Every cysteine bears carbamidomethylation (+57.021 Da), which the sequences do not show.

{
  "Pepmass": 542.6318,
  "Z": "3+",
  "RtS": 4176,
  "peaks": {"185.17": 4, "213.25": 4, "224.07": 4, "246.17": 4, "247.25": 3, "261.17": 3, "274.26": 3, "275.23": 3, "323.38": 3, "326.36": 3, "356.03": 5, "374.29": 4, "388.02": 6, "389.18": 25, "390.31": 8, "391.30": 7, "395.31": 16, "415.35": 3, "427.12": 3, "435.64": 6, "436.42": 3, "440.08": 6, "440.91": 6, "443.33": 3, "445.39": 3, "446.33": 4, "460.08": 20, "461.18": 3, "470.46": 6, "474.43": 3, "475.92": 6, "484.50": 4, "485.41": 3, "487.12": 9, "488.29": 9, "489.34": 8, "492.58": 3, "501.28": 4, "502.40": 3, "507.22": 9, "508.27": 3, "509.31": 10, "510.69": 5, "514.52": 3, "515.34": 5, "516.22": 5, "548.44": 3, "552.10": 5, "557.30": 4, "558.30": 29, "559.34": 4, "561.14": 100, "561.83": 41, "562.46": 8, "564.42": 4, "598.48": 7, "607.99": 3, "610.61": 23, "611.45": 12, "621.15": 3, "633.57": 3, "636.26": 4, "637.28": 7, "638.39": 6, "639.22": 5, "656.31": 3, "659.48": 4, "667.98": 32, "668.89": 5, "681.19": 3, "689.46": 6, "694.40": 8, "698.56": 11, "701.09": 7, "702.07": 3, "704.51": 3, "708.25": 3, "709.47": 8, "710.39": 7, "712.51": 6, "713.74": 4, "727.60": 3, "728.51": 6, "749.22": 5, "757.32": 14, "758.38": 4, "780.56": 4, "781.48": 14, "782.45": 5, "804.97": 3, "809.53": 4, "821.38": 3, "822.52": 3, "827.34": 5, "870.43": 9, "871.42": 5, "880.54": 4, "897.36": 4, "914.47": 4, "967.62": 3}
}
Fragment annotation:
185.17,y1+
395.31,y3+
558.30,y4+
694.40,y5+
781.48,y6+
880.54,y7+
967.62,y8+
561.14,y10++
610.61,y11++
667.98,y12++
389.18,b3-NH3+
488.29,b4-NH3+
390.31,b3-NH3+ 13C
559.34,y4+ 13C
782.45,y6+ 13C
Best candidate: QYNVGPSVSK[Label:13C(6)15N(2)]YPLR[Label:13C(6)15N(4)] - 0.99
PTMs: a heavy SILAC label on K10 and a heavy SILAC label on R14 | Calculated monoisotopic mass: 1624.8692 Da | Precursor mass error: +2.7 ppm | Matched intensity: 38% | Cleavages seen: 10 of 13 | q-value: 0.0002 | Neutral mass: 1624.874 Da

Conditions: The biological source of the sample is Homo sapiens. Protease used: trypsin. The mass spectrometer used was LTQ Orbitrap Velos, with CID as the fragmentation method. Fragment masses are of low resolution, good to about 0.5 m/z.